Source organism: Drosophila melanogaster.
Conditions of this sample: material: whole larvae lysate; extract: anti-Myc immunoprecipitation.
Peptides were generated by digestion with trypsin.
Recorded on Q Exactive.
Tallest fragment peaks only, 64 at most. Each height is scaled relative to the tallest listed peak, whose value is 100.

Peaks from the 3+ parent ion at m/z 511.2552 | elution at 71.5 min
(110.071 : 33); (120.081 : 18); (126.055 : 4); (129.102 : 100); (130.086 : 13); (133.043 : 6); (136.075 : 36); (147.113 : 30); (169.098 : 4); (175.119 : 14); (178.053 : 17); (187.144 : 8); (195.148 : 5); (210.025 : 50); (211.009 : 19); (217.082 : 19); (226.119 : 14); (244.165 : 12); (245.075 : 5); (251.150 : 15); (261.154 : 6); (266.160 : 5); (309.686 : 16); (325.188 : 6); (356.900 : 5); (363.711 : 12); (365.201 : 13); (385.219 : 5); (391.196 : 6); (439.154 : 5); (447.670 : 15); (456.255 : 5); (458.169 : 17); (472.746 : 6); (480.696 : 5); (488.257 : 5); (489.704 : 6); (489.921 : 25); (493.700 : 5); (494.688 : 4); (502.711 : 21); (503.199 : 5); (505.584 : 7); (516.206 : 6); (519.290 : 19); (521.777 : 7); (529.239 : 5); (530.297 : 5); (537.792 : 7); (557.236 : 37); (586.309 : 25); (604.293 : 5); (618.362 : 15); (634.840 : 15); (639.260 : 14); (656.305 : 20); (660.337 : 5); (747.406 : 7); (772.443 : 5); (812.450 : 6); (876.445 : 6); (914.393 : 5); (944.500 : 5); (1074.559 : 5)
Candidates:
#1 C[Pyro-carbamidomethyl]GKEVVEEVKM[Oxidation]PK | 70%
#2 anything else | 30%
Interpreted peaks:
129.102: y1-H2O
557.236: b5
147.113: y1
489.921: precursor-CH4SO³⁺
656.305: b6
519.290: y4
458.169: b4
309.686: y5²⁺
618.362: y5
130.086: y1-NH3
365.201: y6-H2O²⁺
244.165: y2
537.792: y9²⁺
747.406: y6
505.584: precursor-NH3³⁺
876.445: y7
812.450: y7-CH4SO
391.196: y3
529.239: a5
914.393: b8
488.257: y8²⁺